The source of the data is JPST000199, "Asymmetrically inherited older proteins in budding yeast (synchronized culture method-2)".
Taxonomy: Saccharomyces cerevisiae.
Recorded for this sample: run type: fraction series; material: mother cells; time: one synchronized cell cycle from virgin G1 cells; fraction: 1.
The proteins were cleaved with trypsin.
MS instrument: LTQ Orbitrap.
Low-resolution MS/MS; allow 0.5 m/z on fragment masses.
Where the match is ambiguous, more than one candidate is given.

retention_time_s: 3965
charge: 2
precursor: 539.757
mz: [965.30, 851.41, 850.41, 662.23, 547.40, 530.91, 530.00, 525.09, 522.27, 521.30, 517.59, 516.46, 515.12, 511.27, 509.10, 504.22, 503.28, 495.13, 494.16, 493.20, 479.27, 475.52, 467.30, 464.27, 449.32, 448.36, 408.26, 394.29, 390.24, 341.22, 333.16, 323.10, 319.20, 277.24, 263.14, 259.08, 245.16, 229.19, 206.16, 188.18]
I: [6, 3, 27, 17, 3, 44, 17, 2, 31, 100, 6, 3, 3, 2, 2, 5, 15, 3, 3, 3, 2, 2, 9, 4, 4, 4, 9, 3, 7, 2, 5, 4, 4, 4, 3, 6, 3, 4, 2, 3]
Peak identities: 333.16 is y3; 448.36 is y4; 547.40 is y5; 662.23 is y6; 850.41 is y8; 965.30 is y9; 530.91 is parent-H2O^2; 851.41 is y8 13C
Top candidate: IDGMDVDSVK (firm)
Calculated monoisotopic mass: 1077.5012 Da
Matched intensity: 29%
Backbone bonds with an ion: 6 of 9
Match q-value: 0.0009
Source protein: DNA-directed RNA polymerase III subunit RPC3 (RPC82, P32349)
Protein positions: 83-92
Protein's organism: Saccharomyces cerevisiae
Precursor neutral mass: 1077.499 Da
Order not shown by the fragments: G3-M4, S8-K10